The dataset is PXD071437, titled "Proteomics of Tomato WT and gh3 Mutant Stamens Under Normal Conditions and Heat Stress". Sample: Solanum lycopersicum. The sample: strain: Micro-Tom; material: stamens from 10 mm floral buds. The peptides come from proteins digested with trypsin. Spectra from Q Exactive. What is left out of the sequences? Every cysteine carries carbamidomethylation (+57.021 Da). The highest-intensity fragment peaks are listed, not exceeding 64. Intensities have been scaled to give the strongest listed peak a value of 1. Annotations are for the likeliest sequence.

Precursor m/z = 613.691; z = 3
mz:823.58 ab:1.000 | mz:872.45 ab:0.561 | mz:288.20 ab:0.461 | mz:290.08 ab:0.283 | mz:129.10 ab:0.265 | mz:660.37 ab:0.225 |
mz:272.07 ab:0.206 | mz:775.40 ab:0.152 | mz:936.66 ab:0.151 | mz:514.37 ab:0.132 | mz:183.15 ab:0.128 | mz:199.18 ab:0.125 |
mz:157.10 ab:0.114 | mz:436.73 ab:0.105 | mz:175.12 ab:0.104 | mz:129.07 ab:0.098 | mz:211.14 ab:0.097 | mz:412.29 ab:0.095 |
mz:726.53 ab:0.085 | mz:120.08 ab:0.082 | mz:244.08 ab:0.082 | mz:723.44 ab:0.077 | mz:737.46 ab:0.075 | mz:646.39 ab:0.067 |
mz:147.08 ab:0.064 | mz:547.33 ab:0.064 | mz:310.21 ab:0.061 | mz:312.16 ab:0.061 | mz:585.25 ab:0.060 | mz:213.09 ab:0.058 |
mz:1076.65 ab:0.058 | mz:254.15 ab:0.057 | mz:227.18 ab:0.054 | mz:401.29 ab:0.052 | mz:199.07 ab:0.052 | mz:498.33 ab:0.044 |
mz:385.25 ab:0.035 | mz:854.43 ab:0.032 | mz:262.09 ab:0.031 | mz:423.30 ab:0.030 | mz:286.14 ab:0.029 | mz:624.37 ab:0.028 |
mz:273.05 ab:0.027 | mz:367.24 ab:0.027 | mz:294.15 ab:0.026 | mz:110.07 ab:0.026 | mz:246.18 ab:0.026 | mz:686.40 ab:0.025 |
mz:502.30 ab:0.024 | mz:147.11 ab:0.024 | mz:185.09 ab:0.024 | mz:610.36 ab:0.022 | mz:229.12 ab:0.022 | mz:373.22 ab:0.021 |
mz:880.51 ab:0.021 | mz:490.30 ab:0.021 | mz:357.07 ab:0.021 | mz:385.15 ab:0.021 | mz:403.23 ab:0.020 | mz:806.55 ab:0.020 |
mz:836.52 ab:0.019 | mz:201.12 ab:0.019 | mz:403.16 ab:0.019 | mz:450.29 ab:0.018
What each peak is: {"175.12": "y1", "288.20": "y2", "403.23": "y3", "502.30": "y4", "660.37": "y6", "775.40": "y7", "872.45": "y8", "436.73": "y8(2+)", "227.18": "b2", "385.25": "b4", "498.33": "b5", "854.43": "y8-H2O", "367.24": "b4-H2O", "737.46": "b8-H2O", "836.52": "b9-H2O", "199.18": "a2", "310.21": "internal VLP", "585.25": "internal PDGTVD"}
Candidates, best first:
1. IIGTLLGSVLPDGTVDIR, probability 99%
Modified residues: none | Formula: C82H143N21O26 | Monoisotopic mass: 1838.0513 Da | Intensity explained: 36% | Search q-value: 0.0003 | Protein match: Eukaryotic translation initiation factor 3 subunit F (LOC101255947, A0A3Q7ISL4) | Location: 44-61 | Species: Solanum lycopersicum | Observed mass: 1838.051 Da
Looks chimeric with: ECLPLVIILR, 2+, precursor 613.37. Ions: b2 290.08, y3 401.29, b3 403.16, y4 514.37, y6 726.53, y7 823.58, y8 936.66